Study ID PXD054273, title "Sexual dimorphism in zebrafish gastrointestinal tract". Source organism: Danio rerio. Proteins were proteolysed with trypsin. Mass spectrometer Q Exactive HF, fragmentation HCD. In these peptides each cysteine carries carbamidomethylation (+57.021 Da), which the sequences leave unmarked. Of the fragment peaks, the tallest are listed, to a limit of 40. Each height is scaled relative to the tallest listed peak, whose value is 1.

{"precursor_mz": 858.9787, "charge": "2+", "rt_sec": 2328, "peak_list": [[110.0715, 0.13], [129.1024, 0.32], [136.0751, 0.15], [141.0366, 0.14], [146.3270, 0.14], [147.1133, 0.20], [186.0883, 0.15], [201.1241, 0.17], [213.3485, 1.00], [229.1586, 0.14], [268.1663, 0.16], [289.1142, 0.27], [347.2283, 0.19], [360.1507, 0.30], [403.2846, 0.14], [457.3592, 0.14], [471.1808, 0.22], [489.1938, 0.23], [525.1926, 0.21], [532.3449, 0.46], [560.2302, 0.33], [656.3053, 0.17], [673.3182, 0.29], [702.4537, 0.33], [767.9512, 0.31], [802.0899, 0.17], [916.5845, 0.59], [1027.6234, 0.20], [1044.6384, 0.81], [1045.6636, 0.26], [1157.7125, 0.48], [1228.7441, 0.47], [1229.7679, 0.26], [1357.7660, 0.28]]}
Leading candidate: SSNAEAIQTIAVGKSIK
Reliability: 99%
PTMs: none | Elemental formula: C73H129N21O26 | Theoretical neutral mass: 1715.9418 Da | Precursor mass error: +0.6 ppm | Share of listed intensity explained: 57% | Source protein: chymotrypsin (ctrb.1, Q7SX97) | Residues: 92-108 | Protein's organism: Danio rerio | Residues whose order the peaks leave open: S1-N3, T9-I10, A11-V12, G13-K14, S15-I16
Explained peaks: y1-H2O at 129.1024; y1 at 147.1133; int NA at 186.0883; int SI at 201.1241; b3 at 289.1142; y3 at 347.2283; b4 at 360.1507; b5-H2O at 471.1808; b5 at 489.1938; y5 at 532.3449; b6 at 560.2302; b7 at 673.3182; y7 at 702.4537; y9 at 916.5845; y10-NH3 at 1027.6234; y10 at 1044.6384; y11 at 1157.7125